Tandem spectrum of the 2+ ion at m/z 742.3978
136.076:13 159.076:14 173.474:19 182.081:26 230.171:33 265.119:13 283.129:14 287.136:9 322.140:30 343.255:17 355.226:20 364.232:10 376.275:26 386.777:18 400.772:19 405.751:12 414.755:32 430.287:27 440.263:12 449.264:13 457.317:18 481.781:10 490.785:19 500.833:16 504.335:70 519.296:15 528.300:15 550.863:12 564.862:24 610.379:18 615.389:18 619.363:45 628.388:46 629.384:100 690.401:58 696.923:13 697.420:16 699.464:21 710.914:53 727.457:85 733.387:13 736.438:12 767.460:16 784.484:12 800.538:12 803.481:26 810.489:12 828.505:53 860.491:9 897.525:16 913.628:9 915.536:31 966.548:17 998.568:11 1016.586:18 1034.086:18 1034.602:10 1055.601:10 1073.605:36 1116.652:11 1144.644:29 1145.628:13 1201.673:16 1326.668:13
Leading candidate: (tmt)-LSPTVTSTGAGTY 0.99
Modified residues: a TMT 6/10/11-plex tag on the N-terminus
Molecular formula: C62[13C]4H107N14[15N]O23
Calculated mass: 1482.7769 Da
Intensity explained: 41%
Observed mass: 1482.781 Da
Peptide ends: one end was not made by the enzyme
Order not shown by the fragments: P3-T4
Annotated peaks: 182.081: y1 +Y, 283.129: y2 +T, 343.255: b1 +(tmt)-L, 430.287: b2 +S, 628.388: b4 +PT, 727.457: b5 +V, 828.505: b6 +T, 915.536: b7 +S, 1016.586: b8 +T, 1073.605: b9 +G, 1144.644: b10 +A, 1201.673: b11 +G, 265.119: y2-H2O, 322.140: y3-H2O, 610.379: b4-H2O, 810.489: b6-H2O, 897.525: b7-H2O, 998.568: b8-H2O, 1055.601: b9-H2O, 699.464: a5, 1116.652: a10, 733.387: prec-H2O++, 287.136: internal TGAG, 136.076: immonium Y, 230.171: intact tag

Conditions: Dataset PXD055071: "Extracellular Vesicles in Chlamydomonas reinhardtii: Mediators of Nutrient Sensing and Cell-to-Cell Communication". The specimen is from Chlamydomonas reinhardtii. The sample: material: extracellular vesicles from culture medium. Peptides were generated by digestion with trypsin. Instrument = Orbitrap Fusion; fragmentation = HCD.